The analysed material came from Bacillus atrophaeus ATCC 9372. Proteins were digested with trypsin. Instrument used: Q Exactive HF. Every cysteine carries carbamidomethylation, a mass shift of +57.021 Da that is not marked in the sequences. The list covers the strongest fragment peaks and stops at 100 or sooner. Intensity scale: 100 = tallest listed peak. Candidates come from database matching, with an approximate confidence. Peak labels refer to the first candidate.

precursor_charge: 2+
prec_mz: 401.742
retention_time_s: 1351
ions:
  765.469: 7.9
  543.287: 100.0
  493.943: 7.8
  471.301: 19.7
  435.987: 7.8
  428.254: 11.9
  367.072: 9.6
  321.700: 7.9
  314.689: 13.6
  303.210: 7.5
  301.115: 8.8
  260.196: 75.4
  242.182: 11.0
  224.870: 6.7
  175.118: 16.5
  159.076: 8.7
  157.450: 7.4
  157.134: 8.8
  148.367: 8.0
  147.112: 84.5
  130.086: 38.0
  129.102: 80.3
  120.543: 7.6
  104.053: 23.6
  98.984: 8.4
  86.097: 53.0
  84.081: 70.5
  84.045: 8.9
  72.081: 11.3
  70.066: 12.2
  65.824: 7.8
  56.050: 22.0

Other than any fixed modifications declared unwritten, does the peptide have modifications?
Negative.

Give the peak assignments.
b5 = 543.287; y1 = 147.112; y1-H2O = 129.102; y2 = 260.196; imm(K-NH3) = 84.081; imm(L/I) = 86.097; y1-NH3 = 130.086; b2 = 159.076

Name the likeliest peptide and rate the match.
ASLRDIK, 0.90; LRSADIK, 0.05
More than one sequence is compatible with the scan.